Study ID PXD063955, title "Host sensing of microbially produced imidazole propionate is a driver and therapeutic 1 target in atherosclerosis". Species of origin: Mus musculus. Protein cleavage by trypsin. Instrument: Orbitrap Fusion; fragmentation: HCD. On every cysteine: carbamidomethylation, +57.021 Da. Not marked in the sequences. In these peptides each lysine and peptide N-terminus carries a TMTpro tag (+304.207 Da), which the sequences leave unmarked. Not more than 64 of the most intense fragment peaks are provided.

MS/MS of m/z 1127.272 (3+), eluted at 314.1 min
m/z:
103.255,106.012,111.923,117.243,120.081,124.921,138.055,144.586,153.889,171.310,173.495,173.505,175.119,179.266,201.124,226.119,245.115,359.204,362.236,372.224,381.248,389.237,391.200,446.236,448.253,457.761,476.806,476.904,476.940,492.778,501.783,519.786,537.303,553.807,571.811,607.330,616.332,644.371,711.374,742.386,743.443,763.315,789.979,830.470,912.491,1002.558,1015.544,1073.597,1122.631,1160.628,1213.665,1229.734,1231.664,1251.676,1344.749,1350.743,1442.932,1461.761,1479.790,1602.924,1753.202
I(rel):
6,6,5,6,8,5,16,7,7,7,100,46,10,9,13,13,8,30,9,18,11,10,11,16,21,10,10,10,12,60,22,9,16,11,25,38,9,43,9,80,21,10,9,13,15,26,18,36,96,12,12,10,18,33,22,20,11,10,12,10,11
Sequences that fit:
1. GPGQVSTAASALSLDLQEVEPLGLPQASPSR - high
Modified residues: only the fixed ones | Molecular formula: C140[13C]7H244N38[15N]2O50 | Theoretical neutral mass: 3378.7956 Da | Matched intensity: 48% | Bonds covered: 18 of 30 | Neutral mass: 3378.794 Da
Peak identities: 175.119 (y1) | 201.124 (internal LS) | 226.119 (internal PQ) | 359.204 (y3) | 362.236 (b1) | 381.248 (internal PLGL) | 446.236 (y4) | 644.371 (b4) | 742.386 (y7) | 743.443 (b5) | 830.470 (b6) | 912.491 (y9) | 1002.558 (b8) | 1073.597 (b9) | 1122.631 (y11) | 1160.628 (b10) | 1213.665 (b11-H2O) | 1231.664 (b11) | 1251.676 (y12) | 1344.749 (b12) | 1350.743 (y13) | 1461.761 (y14-H2O) | 1479.790 (y14)